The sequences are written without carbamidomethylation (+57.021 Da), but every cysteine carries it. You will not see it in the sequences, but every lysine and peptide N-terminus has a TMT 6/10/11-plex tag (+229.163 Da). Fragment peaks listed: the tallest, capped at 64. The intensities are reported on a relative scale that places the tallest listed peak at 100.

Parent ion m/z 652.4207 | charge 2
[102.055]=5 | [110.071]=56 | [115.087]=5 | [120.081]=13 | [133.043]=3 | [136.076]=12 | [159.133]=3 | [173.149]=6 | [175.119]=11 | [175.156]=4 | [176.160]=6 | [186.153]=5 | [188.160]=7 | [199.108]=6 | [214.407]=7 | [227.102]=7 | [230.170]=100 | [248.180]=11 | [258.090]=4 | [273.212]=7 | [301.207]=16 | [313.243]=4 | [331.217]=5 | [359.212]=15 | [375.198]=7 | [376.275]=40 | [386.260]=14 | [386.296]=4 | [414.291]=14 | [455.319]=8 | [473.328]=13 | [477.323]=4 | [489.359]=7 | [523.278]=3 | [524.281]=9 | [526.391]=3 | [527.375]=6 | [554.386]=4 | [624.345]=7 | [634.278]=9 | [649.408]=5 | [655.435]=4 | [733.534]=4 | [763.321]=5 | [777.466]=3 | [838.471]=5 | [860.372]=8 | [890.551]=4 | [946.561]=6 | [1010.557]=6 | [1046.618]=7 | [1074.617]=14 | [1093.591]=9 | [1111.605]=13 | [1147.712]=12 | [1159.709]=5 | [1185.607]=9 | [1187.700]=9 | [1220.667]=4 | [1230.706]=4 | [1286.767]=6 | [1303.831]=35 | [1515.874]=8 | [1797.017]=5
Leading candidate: ALLQSSVK
Estimated confidence: 98%
Modifications: only the fixed ones; Calculated monoisotopic mass: 1302.8277 Da; Matched intensity: 36%; Bond coverage: 5 of 7; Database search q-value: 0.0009; Protein match: Coiled-coil domain-containing protein 91 (CCDC91, Q7Z6B0); Protein's organism: Homo sapiens; Precursor neutral mass: 1302.827 Da
Identified fragments:
230.170  tag ion
273.212  a(1)
301.207  b(1)
376.275  y(1)
386.296  a(2)
414.291  b(2)
527.375  b(3)
649.408  y(4)
655.435  b(4)
777.466  y(5)
890.551  y(6)
1303.831  precursor

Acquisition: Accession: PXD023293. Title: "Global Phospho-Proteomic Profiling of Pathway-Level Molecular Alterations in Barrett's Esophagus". This one is from Homo sapiens. Experimental condition: material: esophageal biopsy; multiplexed: Barrett's esophagus, paired adjacent normal and non-Barrett's control biopsies. The protease here was trypsin. The mass spectrometer was Q Exactive HF-X. Multiply charged fragments may be listed at their singly charged m/z, since the data were charge-deconvoluted.